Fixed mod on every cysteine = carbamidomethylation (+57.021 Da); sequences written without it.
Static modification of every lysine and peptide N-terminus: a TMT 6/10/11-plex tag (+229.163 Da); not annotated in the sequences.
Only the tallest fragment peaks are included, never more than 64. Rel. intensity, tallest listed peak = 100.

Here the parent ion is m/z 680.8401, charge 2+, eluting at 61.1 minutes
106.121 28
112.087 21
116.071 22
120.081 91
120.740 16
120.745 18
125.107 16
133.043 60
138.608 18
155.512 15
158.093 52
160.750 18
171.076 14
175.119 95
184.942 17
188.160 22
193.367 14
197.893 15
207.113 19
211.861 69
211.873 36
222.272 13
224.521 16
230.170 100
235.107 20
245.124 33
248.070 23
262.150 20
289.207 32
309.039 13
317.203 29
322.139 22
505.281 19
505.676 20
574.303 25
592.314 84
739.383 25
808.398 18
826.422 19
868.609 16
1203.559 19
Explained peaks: y1 +R 175.119, y2 +S 262.150, b1 +S 317.203, b3 +TS 505.281, b4 +S 592.314, b5 +F 739.383, b6 +S 826.422, y1-NH3 158.093, y2-NH3 245.124, b4-H2O 574.303, b6-H2O 808.398, a1 289.207, internal SF-CO 207.113, internal SF 235.107, internal SC 248.070, internal SSF 322.139, imm(R-NH3) 112.087, imm(F) 120.081, imm(C(cam)) 133.043, intact tag 230.170
Candidates:
#1 STSSFSCLSR, probability 99%
PTMs: only the fixed ones
Monoisotopic mass: 1359.6656 Da
Error: +0.1 ppm
Intensity explained: 65%
Bond coverage: 7 of 9
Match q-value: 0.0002
From protein: Keratin, type II cytoskeletal 2 epidermal (KRT2, P35908)
Position in protein: 36-45
Protein's organism: Homo sapiens
Stretches of unproven order: T2-S3, C7-L8

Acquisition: Sample origin: Homo sapiens. Recorded for this sample: strain: HEK293; material: cell lysate; treatment: anti-myc co-immunoprecipitation (PMP22 bait); extract: anti-myc immunoprecipitate; method: TMT 6-plex, MudPIT LC-MS/MS. The peptides come from proteins digested with trypsin. Fragmented using HCD.